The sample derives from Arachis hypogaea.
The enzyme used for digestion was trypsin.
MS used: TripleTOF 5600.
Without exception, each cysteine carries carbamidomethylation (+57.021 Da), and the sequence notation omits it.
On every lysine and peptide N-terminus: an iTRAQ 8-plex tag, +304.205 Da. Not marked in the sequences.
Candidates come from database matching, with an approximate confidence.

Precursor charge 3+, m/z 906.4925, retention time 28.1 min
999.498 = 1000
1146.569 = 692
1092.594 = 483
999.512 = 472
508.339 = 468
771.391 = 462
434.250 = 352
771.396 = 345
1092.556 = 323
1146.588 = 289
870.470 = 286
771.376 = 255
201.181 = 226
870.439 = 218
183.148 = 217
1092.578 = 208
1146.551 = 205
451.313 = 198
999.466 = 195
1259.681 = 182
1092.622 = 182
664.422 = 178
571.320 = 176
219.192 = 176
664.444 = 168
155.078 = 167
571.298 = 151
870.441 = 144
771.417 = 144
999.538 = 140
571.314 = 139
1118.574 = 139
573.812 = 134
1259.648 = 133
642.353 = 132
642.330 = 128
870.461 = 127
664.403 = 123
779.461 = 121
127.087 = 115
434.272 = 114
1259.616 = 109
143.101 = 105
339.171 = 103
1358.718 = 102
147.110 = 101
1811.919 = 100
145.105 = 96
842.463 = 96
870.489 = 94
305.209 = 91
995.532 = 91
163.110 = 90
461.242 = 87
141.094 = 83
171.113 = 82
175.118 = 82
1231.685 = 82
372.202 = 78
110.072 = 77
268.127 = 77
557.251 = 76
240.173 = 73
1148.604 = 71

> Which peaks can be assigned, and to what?
- imm. H, 110.072
- cleaved tag, 305.209
- b1, 434.250
- y1, 451.313
- y2, 508.339
- b2, 571.314
- b3, 642.353
- y4, 664.422
- b4, 771.396
- y5, 779.461
- a5, 842.463
- b5, 870.461
- y7, 995.532
- b6, 999.498
- y8, 1092.578
- a7, 1118.574
- b7, 1146.569
- b8, 1259.648
- b9, 1358.718

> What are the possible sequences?
* EHAEVEFIVGPIPTDDGVGK (secure)

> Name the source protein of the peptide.
Alpha-mannosidase (Ahy_B08g089041, A0A444XWI3), residues 748 to 767; the same sequence is also encoded elsewhere (other genes: 1).

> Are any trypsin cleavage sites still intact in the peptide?
Zero.

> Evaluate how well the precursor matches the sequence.
m/z calculated: 906.4917. Resulting error: +0.9 ppm.